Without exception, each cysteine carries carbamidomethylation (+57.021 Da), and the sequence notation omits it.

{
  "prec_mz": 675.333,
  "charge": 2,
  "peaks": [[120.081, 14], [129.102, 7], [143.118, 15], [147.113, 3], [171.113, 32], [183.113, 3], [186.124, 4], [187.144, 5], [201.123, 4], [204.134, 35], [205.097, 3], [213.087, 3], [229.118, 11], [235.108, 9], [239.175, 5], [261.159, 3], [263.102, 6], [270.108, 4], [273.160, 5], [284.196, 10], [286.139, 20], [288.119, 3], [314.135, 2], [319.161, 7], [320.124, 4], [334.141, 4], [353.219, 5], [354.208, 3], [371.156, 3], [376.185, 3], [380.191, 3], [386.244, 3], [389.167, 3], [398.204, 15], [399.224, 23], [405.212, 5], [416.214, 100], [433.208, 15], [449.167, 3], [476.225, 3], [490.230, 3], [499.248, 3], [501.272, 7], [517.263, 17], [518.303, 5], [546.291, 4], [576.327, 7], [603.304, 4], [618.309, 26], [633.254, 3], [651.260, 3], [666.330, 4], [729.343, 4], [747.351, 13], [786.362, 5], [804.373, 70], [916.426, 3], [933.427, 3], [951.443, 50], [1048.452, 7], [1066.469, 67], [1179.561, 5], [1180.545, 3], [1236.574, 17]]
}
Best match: LGIDFGETTPDGK (99%)
Mods: none; Share of listed intensity explained: 90%; Measured neutral mass: 1348.651 Da; Residues the ladder does not order: none
Marked peaks: 147.113 is y1, 204.134 is y2, 319.161 is y3, 416.214 is y4, 517.263 is y5, 618.309 is y6, 747.351 is y7, 804.373 is y8, 951.443 is y9, 476.225 is y9^2, 1066.469 is y10, 1179.561 is y11, 1236.574 is y12, 171.113 is b2, 284.196 is b3, 399.224 is b4, 546.291 is b5, 129.102 is y1-H2O, 186.124 is y2-H2O, 398.204 is y4-H2O, 499.248 is y5-H2O, 729.343 is y7-H2O, 786.362 is y8-H2O, 933.427 is y9-H2O, 1048.452 is y10-H2O, 143.118 is a2, 666.330 is p-H2O^2, 201.123 is ID-CO internal, 205.097 is FG internal, 213.087 is PD internal, 229.118 is ID internal, 235.108 is DF-CO internal, 263.102 is DF internal, 270.108 is PDG internal, 286.139 is GID internal, 288.119 is GET internal, 314.135 is TPD internal, 320.124 is DFG internal, 334.141 is FGE internal, 371.156 is TPDG internal, 376.185 is IDF internal, 389.167 is GETT internal, 433.208 is GIDF internal, 449.167 is DFGE internal, 120.081 is imm(F)

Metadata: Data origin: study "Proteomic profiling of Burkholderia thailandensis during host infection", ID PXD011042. Species listed for the study: Homo sapiens and Burkholderia thailandensis. Sample details: extract: total lysate (input); fraction: gel band 9. enzyme=trypsin. Tandem mass spectra were obtained on Q Exactive.